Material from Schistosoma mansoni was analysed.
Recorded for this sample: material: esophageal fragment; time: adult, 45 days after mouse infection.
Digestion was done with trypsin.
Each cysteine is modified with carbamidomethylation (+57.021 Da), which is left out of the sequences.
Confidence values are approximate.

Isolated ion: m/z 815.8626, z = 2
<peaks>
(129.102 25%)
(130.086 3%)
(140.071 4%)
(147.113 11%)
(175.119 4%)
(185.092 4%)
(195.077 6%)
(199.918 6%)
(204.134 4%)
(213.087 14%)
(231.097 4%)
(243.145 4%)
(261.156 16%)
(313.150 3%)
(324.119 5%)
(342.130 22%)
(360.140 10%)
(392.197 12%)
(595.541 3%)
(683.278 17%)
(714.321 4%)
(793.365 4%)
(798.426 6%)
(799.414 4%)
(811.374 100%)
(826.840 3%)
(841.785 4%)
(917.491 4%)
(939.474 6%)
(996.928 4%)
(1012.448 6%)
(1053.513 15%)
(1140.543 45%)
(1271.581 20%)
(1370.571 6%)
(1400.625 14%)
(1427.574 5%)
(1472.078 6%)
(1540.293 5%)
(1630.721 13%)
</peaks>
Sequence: unassigned
Observed mass: 1629.711 Da